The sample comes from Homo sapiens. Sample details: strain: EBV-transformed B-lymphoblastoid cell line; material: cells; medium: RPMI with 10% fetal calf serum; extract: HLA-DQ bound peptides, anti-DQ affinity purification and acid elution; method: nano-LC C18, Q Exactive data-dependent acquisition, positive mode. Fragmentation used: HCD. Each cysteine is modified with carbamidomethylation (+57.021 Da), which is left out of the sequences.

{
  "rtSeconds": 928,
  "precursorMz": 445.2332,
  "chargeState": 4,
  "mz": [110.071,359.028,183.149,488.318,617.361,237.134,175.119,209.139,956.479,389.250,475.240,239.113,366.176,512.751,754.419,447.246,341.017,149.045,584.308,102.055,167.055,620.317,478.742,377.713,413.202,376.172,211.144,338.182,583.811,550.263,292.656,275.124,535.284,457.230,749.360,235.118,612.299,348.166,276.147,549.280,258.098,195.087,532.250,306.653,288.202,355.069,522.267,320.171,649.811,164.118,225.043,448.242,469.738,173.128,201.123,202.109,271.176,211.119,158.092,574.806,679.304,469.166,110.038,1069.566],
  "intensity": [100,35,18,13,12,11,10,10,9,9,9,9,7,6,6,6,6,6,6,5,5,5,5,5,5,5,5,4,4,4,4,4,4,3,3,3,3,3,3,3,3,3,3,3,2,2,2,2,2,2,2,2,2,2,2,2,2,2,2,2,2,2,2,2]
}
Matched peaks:
175.12 → y1+ +R
288.20 → y2+ +L
389.25 → y3+ +T
488.32 → y4+ +V
617.36 → y5+ +E
754.42 → y6+ +H
377.71 → y6++
956.48 → y8+ +SD
478.74 → y8++
1069.57 → y9+ +I
535.28 → y9++
583.81 → y10++ +P
237.13 → b2+ +HV
338.18 → b3+ +T
475.24 → b4+ +H
612.30 → b5+ +H
306.65 → b5++
512.75 → b9++
158.09 → y1-NH3+
271.18 → y2-NH3+
469.74 → y8-H2O++
574.81 → y10-H2O++
320.17 → b3-H2O+
457.23 → b4-H2O+
209.14 → a2+
447.25 → a4+
584.31 → a5+
173.13 → int(VT-CO)
183.15 → int(PI-CO)
201.12 → int(VT)
211.12 → int(TH-CO)
211.14 → int(PI)
235.12 → int(HP)
239.11 → int(TH)
275.12 → int(HH)
348.17 → int(HEV-H2O)
366.18 → int(HEV)
376.17 → int(THH)
413.20 → int(PISD)
469.17 → int(SDHE)
550.26 → int(PISDH)
679.30 → int(PISDHE)
102.06 → immonium E
110.07 → immonium H
Candidate: HVTHHPISDHEVTLR
Probability correct: 0.99
Runners-up: nothing close
Modified residues: none
Chemical formula: C77H120N26O23
Precursor neutral mass: 1776.904 Da
Stretches of unproven order: H1-V2, S8-D9